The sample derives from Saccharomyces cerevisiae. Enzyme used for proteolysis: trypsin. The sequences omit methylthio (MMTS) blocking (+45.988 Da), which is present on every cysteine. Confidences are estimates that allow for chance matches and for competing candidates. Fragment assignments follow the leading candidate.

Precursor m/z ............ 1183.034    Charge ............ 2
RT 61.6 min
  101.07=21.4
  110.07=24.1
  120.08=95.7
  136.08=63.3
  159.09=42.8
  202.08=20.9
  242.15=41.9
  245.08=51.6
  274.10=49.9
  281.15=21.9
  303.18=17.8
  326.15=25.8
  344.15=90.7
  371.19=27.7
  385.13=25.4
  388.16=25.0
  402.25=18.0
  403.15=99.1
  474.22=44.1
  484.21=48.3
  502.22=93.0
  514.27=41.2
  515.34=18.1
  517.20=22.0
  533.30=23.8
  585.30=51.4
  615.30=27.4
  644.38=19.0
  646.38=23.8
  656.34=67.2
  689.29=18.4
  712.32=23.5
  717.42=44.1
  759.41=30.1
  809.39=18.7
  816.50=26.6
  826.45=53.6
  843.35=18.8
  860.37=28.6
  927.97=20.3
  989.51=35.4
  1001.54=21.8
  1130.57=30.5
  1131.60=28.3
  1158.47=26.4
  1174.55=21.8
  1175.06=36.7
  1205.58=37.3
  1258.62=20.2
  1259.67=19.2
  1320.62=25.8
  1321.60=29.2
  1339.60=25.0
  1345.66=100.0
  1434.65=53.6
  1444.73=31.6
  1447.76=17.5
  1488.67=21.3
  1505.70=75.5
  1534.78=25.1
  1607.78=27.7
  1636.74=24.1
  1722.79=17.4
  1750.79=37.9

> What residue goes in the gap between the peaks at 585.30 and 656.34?
The gap equals 71.04 and corresponds to alanine (A), which has a residue mass of 71.04.

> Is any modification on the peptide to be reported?
No modifications to list.

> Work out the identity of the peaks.
344.15 y3 +HTS; 514.27 y5 +GI; 585.30 y6 +A; 656.34 y7 +A; 826.45 y9 +GL; 989.51 y10 +Y; 1205.58 y12 +SE; 1320.62 y13 +D; 1434.65 y14 +N; 1505.70 y15 +A; 1636.74 y16 +M; 1750.79 y17 +N; 274.10 b3 +SAD; 403.15 b4 +E; 502.22 b5 +V; 615.30 b6 +I; 860.37 b8 +NM; 326.15 y3-H2O; 1488.67 y15-NH3; 385.13 b4-H2O; 484.21 b5-H2O; 712.32 b7-NH3; 843.35 b8-NH3; 474.22 a5; 1174.55 prec-NH3++; 242.15 GLA internal; 245.08 DE internal; 110.07 immonium H; 136.08 immonium Y

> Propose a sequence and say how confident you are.
  SADEVINMANDSEYGLAAGIHTS (0.99)

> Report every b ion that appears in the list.
b3, b4, b5, b6 and b8.

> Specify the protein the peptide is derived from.
Potassium-activated aldehyde dehydrogenase, mitochondrial (ALD4, P46367), residues 434 to 456.

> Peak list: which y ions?
y3, y5, y6, y7, y9, y10, y12, y13, y14, y15, y16 and y17.